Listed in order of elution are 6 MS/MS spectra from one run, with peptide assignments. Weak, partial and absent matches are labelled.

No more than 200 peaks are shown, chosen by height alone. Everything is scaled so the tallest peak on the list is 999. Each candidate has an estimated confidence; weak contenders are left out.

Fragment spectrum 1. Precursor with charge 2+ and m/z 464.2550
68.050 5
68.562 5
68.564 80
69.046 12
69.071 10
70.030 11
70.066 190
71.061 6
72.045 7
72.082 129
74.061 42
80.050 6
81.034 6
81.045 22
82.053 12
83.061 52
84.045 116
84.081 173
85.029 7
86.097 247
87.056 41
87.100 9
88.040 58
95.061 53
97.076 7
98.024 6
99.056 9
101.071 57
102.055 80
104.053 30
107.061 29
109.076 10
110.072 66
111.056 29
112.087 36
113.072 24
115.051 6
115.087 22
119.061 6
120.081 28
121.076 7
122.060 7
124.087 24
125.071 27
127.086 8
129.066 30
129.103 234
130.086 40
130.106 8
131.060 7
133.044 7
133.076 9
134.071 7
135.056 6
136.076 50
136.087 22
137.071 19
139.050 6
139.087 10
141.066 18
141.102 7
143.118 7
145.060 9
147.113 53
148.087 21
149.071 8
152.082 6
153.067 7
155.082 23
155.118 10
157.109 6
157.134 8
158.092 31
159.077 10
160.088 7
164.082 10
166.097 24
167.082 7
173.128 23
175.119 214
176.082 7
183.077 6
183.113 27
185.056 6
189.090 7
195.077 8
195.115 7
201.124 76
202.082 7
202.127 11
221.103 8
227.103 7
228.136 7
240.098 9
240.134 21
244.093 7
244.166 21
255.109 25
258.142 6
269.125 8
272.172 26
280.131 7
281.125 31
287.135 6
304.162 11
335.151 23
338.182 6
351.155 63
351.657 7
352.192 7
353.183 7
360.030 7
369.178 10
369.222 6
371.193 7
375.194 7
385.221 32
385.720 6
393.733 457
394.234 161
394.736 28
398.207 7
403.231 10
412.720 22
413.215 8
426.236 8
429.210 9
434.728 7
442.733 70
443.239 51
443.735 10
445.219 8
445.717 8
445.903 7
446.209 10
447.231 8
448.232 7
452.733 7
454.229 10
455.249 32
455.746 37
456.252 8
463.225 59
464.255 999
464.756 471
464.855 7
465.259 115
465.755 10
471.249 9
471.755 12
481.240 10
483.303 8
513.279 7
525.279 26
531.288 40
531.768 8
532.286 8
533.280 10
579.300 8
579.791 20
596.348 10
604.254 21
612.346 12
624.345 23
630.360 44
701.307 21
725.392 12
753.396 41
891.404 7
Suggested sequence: (+26.02)-DRVQVER (toss-up, 60%) or other (toss-up, 40%)
Neutral mass: 926.495 Da
Assignments: 72.082 -> imm V | 84.045 -> imm E-H2O | 88.040 -> imm D | 101.071 -> imm Q | 102.055 -> imm E | 112.087 -> imm R-NH3 | 157.109 -> y1-H2O | 158.092 -> y1-NH3 | 175.119 -> y1 | 281.125 -> b2-NH3 | 287.135 -> y2-NH3 | 304.162 -> y2 | 369.222 -> a3 | 385.221 -> y3-H2O | 393.733 -> y6++ | 394.234 -> y6++ isotope | 394.736 -> y6++ 2nd isotope | 403.231 -> y3 | 455.249 -> parent-H2O++ | 455.746 -> parent-NH3++ | 456.252 -> parent-NH3++ isotope | 464.255 -> parent++ | 464.756 -> parent++ isotope | 465.259 -> parent++ 2nd isotope | 483.303 -> internal RVQV | 513.279 -> y4-H2O | 525.279 -> b4 | 531.288 -> y4 | 532.286 -> y4 isotope | 596.348 -> a5 | 612.346 -> y5-H2O | 624.345 -> b5 | 630.360 -> y5 | 725.392 -> a6 | 753.396 -> b6

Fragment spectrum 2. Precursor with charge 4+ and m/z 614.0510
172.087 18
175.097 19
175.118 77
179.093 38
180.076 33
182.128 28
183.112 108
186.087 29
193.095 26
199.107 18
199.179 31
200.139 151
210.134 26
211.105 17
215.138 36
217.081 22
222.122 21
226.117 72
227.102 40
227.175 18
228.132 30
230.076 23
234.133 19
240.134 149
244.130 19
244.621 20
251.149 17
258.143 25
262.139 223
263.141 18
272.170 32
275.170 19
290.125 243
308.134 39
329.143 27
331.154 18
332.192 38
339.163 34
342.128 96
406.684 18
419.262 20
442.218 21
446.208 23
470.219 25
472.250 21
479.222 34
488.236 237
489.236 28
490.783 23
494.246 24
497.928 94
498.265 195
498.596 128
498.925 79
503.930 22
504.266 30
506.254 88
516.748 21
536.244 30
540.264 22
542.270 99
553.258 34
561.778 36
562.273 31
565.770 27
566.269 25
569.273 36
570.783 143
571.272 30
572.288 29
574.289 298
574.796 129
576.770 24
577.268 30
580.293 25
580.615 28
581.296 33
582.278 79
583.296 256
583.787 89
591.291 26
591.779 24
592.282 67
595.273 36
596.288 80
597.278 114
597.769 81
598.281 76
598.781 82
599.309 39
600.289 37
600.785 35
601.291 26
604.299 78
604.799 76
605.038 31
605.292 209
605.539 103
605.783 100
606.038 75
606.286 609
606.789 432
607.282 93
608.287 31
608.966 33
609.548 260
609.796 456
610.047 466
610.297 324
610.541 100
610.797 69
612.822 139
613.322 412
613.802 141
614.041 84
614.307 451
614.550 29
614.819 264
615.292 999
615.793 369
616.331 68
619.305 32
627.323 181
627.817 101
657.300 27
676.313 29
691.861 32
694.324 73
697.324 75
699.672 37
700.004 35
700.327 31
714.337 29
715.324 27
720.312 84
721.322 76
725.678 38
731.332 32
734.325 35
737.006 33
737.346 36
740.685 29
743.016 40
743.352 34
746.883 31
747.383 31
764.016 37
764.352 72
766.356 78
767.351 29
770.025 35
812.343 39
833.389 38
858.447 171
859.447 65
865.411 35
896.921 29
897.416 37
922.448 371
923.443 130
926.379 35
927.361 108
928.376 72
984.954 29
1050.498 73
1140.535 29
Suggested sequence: QVEKNDDDQKIEQD(-18.01)GIKPEDK (likely, 80%) or QVEKNDDDQKIE(-18.01)QDGIKPEDK (long shot, 5%) or other (long shot, 15%)
Protein: Neuromodulin (GAP43, P17677)
Neutral mass: 2452.175 Da
Assignments for the first candidate: 200.139 -> a2 | 211.105 -> b2-NH3 | 228.132 -> b2 | 234.133 -> b4-H2O++ | 244.130 -> y2-H2O | 244.621 -> y4++ | 262.139 -> y2 | 263.141 -> y2 isotope | 339.163 -> b3-H2O | 342.128 -> internal PED | 470.219 -> y4-H2O | 488.236 -> y4 | 489.236 -> y4 isotope | 503.930 -> y13+++ | 504.266 -> y13+++ isotope | 506.254 -> y9++ | 542.270 -> y14+++ | 561.778 -> y10-H2O++ | 570.783 -> y10++ | 580.615 -> y15+++ | 581.296 -> b5-H2O | 582.278 -> b5-NH3 | 591.779 -> b10-H2O++ | 599.309 -> b5 | 609.548 -> parent-H2O++++ | 609.796 -> parent-NH3++++ | 610.047 -> parent-NH3++++ isotope | 610.297 -> parent-NH3++++ 2nd isotope | 616.331 -> y5 | 627.323 -> y11++ | 697.324 -> b6-NH3 | 699.672 -> y18+++ | 700.004 -> y18+++ isotope | 714.337 -> b6 | 746.883 -> y13-NH3++ | 747.383 -> y13-NH3++ isotope | 812.343 -> b7-NH3 | 926.379 -> b8-H2O | 927.361 -> b8-NH3 | 984.954 -> y17++ | 1140.535 -> y10

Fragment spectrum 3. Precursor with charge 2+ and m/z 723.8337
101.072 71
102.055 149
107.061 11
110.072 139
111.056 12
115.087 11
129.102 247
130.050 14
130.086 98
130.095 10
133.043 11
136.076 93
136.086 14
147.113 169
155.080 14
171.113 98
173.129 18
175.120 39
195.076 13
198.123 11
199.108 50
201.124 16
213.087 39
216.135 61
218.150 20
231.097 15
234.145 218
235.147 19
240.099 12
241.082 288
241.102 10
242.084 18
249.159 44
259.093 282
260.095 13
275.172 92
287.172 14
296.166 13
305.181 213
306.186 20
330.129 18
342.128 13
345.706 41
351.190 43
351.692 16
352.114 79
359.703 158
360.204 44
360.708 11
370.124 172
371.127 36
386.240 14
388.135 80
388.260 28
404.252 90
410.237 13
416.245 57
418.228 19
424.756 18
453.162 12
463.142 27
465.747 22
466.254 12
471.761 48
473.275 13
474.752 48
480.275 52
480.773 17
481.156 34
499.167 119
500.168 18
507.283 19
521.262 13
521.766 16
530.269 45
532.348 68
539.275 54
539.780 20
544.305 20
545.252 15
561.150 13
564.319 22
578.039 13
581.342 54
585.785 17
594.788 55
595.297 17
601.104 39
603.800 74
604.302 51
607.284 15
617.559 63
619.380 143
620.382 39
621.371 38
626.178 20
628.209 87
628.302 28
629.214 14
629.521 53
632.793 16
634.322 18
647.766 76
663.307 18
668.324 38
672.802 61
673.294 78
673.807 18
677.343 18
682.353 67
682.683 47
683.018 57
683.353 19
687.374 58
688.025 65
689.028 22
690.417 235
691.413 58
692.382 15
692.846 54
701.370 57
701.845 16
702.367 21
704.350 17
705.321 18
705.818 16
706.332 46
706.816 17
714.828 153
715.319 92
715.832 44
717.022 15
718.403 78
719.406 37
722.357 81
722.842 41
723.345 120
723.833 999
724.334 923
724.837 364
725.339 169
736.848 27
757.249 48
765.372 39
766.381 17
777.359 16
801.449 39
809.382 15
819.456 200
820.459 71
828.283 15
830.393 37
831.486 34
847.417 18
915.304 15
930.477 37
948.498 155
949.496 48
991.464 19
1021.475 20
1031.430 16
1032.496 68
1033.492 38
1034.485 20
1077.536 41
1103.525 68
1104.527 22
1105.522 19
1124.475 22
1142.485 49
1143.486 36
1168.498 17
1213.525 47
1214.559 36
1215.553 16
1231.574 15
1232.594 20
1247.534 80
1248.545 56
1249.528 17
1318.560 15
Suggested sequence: EEE(-18.01)EEEASKVASK (likely, 80%) or E(-18.01)EEEEEASKVASK (long shot, 5%) or other (long shot, 15%)
Protein: Alpha-internexin (INA, Q16352)
Neutral mass: 1445.653 Da
Assignments for the first candidate: 102.055 -> a1 | 129.102 -> y1-H2O | 130.086 -> y1-NH3 | 147.113 -> y1 | 171.113 -> internal VA | 216.135 -> y2-H2O | 231.097 -> a2 | 234.145 -> y2 | 235.147 -> y2 isotope | 241.082 -> b2-H2O | 242.084 -> b2-H2O isotope | 259.093 -> b2 | 260.095 -> b2 isotope | 287.172 -> y3-H2O | 305.181 -> y3 | 306.186 -> y3 isotope | 330.129 -> internal EEA | 342.128 -> a3 | 345.706 -> y7++ | 352.114 -> b3-H2O | 370.124 -> b3 | 371.127 -> b3 isotope | 386.240 -> y4-H2O | 388.135 -> internal EEE | 404.252 -> y4 | 410.237 -> y8++ | 465.747 -> y9-H2O++ | 474.752 -> y9++ | 481.156 -> b4-H2O | 499.167 -> b4 | 500.168 -> b4 isotope | 530.269 -> y10-H2O++ | 532.348 -> y5 | 539.275 -> y10++ | 539.780 -> y10++ isotope | 585.785 -> y11-H2O++ | 594.788 -> y11++ | 619.380 -> y6 | 620.382 -> y6 isotope | 628.209 -> b5 | 629.214 -> b5 isotope | 690.417 -> y7 | 714.828 -> parent-H2O++ | 715.319 -> parent-NH3++ | 723.833 -> parent++ | 724.334 -> parent++ isotope | 724.837 -> parent++ 2nd isotope | 725.339 -> parent++ 3rd isotope | 757.249 -> b6 | 801.449 -> y8-H2O | 819.456 -> y8 | 820.459 -> y8 isotope | 828.283 -> b7 | 930.477 -> y9-H2O | 948.498 -> y9 | 949.496 -> y9 isotope | 1077.536 -> y10 | 1124.475 -> b10-H2O | 1142.485 -> b10 | 1143.486 -> b10 isotope | 1213.525 -> b11

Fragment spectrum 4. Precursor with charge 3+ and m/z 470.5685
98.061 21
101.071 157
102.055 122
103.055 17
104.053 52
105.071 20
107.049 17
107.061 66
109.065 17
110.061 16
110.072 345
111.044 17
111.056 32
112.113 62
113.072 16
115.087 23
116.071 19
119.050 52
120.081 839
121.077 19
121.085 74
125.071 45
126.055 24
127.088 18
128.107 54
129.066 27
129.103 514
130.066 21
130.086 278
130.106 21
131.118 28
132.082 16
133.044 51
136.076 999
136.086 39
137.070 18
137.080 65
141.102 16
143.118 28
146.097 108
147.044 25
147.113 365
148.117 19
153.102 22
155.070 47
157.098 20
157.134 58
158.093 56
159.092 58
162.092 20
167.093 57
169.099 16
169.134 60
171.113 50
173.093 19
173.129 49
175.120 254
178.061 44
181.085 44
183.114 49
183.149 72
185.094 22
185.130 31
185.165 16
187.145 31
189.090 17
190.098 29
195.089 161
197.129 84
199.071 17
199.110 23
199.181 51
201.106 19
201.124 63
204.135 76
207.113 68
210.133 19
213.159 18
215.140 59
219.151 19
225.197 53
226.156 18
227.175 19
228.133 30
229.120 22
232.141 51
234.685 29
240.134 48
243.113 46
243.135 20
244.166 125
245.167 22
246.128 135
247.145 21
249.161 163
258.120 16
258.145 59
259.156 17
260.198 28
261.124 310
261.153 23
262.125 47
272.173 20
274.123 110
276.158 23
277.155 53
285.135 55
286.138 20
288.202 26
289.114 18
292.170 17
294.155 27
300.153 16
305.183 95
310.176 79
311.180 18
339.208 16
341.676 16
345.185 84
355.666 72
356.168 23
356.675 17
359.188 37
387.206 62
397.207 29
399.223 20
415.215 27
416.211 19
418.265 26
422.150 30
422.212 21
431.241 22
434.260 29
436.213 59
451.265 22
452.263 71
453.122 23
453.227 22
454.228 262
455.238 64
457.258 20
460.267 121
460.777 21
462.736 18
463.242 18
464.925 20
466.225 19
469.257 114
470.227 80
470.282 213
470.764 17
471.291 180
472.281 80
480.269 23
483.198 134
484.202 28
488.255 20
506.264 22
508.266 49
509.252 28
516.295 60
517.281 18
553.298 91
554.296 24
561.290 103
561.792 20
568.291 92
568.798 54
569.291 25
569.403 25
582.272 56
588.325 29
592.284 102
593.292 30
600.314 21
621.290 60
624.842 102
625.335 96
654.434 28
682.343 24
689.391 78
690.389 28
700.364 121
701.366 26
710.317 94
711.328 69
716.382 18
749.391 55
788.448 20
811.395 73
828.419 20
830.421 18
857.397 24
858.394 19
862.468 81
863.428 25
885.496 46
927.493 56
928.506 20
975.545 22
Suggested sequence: (+26.02)-DFGHVQFVGSYK (very likely, 85%) or other (long shot, 15%)
Calculated monoisotopic mass: 1408.6776 Da
Neutral mass: 1408.684 Da
Stretches of unproven order: D1-F2, G3-H4
Assignments: 101.071 -> imm Q | 110.072 -> imm H | 120.081 -> imm F | 121.085 -> imm F isotope | 129.103 -> y1-H2O | 130.086 -> y1-NH3 | 130.106 -> y1-H2O isotope | 136.076 -> imm Y | 137.080 -> imm Y isotope | 147.113 -> y1 | 148.117 -> y1 isotope | 157.098 -> internal VG | 167.093 -> internal GH-CO | 195.089 -> internal GH | 199.110 -> y3++ | 219.151 -> internal FV-CO | 228.133 -> internal VQ | 247.145 -> internal FV | 261.124 -> a2 | 262.125 -> a2 isotope | 277.155 -> y5++ | 289.114 -> b2 | 294.155 -> internal GHV | 310.176 -> y2 | 311.180 -> y2 isotope | 341.676 -> y6-H2O++ | 355.666 -> b6++ | 356.168 -> b6++ isotope | 397.207 -> y3 | 422.212 -> internal GHVQ | 436.213 -> y4-H2O | 454.228 -> y4 | 483.198 -> b4 | 484.202 -> b4 isotope | 553.298 -> y5 | 554.296 -> y5 isotope | 561.290 -> y10++ | 561.792 -> y10++ isotope | 582.272 -> b5 | 700.364 -> y6 | 701.366 -> y6 isotope | 710.317 -> b6 | 811.395 -> y7-NH3 | 828.419 -> y7 | 857.397 -> b7 | 858.394 -> b7 isotope | 927.493 -> y8

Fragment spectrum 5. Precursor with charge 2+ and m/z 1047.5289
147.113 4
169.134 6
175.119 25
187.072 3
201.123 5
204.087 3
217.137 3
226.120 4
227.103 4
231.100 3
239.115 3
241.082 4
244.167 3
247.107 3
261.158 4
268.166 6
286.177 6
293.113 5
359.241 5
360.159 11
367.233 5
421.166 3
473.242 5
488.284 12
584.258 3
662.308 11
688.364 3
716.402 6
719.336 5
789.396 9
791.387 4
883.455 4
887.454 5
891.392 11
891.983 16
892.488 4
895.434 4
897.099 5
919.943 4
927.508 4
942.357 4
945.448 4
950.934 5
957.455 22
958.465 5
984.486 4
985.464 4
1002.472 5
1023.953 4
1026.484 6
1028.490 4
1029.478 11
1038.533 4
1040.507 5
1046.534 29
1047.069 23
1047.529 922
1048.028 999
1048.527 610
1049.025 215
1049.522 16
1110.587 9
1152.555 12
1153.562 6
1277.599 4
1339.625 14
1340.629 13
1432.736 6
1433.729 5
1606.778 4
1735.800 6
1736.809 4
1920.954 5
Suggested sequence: C(+39.99)PAPPRGPPAPAPEVEELAR (likely, 70%) or other (long shot, 30%)
Neutral mass: 2093.043 Da
Assignments: 175.119 -> y1 | 359.241 -> y3 | 488.284 -> y4 | 584.258 -> internal PEVEE | 662.308 -> b6 | 688.364 -> y13++ | 716.402 -> y6 | 719.336 -> b7 | 883.455 -> y17-NH3++ | 891.983 -> y17++ | 892.488 -> y17++ isotope | 895.434 -> b9-H2O | 927.508 -> y18++ | 984.486 -> b10 | 1038.533 -> parent-H2O++ | 1047.529 -> parent++ | 1048.028 -> parent++ isotope | 1048.527 -> parent++ 2nd isotope | 1049.025 -> parent++ 3rd isotope | 1110.587 -> y10 | 1152.555 -> b12 | 1153.562 -> b12 isotope | 1432.736 -> y14 | 1433.729 -> y14 isotope | 1606.778 -> b16 | 1735.800 -> b17 | 1736.809 -> b17 isotope

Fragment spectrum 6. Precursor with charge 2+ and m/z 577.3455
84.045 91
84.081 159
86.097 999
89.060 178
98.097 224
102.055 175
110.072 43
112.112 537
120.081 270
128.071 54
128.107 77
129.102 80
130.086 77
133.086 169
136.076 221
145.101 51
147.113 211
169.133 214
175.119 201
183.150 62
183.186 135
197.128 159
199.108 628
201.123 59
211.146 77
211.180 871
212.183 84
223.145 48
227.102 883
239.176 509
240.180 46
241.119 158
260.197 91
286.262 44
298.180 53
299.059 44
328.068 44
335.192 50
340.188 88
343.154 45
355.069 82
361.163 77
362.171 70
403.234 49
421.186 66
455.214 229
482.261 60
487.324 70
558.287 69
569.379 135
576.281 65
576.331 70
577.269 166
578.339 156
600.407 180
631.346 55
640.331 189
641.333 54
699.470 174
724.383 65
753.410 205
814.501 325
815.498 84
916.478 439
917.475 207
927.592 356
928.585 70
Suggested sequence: (+26.02)-EALDVLGAVLK (very likely, 90%)
Calculated monoisotopic mass: 1152.6754 Da
Protein: Small ribosomal subunit protein mS27 (MRPS27, Q92552)
Neutral mass: 1152.676 Da
Stretches of unproven order: E1-A2, A8-V9
Assignments: 84.045 -> imm E-H2O | 84.081 -> imm K-NH3 | 86.097 -> imm L/I | 102.055 -> imm E | 128.071 -> a1 | 129.102 -> y1-H2O | 130.086 -> y1-NH3 | 147.113 -> y1 | 199.108 -> a2 | 227.102 -> b2 | 260.197 -> y2 | 340.188 -> b3 | 455.214 -> b4 | 487.324 -> y5 | 600.407 -> y6 | 699.470 -> y7 | 724.383 -> b7 | 814.501 -> y8 | 815.498 -> y8 isotope | 927.592 -> y9

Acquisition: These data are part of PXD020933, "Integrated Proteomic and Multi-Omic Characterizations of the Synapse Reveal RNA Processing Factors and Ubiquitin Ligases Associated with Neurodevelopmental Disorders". The study covers Homo sapiens and Mus musculus. Conditions of this sample: strain: hiPSC-derived induced neurons; material: induced neurons; time: 3 weeks; extract: postsynaptic density fraction. Proteolysis: trypsin. Instrument and fragmentation method: Q Exactive, HCD.